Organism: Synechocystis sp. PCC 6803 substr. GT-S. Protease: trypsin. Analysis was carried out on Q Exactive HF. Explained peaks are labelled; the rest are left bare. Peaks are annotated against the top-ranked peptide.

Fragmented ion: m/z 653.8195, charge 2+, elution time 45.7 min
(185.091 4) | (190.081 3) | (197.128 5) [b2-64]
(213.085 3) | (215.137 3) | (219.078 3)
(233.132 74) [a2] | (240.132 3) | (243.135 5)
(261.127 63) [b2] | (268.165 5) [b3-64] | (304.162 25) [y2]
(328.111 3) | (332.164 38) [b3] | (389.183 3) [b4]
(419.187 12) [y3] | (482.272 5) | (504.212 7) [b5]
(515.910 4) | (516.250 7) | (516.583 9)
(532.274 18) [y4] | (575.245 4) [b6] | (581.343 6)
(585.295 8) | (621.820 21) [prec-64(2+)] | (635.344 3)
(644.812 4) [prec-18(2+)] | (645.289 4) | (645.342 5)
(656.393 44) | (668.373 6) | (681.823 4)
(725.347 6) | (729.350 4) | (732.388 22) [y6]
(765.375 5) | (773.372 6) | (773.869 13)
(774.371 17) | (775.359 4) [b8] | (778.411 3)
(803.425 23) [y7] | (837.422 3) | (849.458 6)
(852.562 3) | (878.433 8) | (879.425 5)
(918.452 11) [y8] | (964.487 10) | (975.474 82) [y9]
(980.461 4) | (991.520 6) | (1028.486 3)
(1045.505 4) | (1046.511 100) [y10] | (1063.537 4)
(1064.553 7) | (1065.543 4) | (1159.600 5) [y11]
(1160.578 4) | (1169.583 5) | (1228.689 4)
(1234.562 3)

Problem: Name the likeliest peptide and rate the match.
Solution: M[Oxidation]LAGDASILDER
ID confidence: 99%
Close rivals: none

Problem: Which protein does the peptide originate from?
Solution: Allophycocyanin beta chain (apcB, Q01952), residues 96 to 107.

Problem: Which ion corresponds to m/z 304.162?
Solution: Assignment for m/z 304.162: y2, i.e. the last 2 residues (ER), charge 1+.